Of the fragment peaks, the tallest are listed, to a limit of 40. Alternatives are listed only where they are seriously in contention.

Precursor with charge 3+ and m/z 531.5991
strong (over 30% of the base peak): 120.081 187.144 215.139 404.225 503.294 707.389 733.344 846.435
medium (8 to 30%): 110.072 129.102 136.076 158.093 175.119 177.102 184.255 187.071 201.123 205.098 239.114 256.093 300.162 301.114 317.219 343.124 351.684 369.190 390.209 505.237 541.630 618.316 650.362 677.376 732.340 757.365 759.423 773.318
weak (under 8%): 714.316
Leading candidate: THGFSGADLGFVTQR - very strong
PTMs: none
Protein match: Cell division control protein 48 (ASPBRDRAFT_59151, A0A1L9U660)
Protein positions: 698-712
Protein's organism: Aspergillus brasiliensis
Observed mass: 1591.775 Da
Matched peaks: 120.081 = immonium F; 707.389 = y6+; 503.294 = y4+; 404.225 = y3+; 773.318 = b8+; 175.119 = y1+; 650.362 = y5+; 110.072 = immonium H; 239.114 = b2+; 158.093 = y1-NH3+
Looks chimeric with: TLLDIDNTR, charge 2, m/z 530.79; its peaks: 215.139 = b2+; 390.209 = y3+; 505.237 = y4+; 733.344 = y6+; 846.435 = y7+

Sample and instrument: Material from Aspergillus brasiliensis CBS 101740 was analysed. Conditions of this sample: strain: CBS 101740; material: conidia; treatment: pulsed light; dose: 1.24 J/cm2. Digested with trypsin. The spectra were recorded on Q Exactive HF.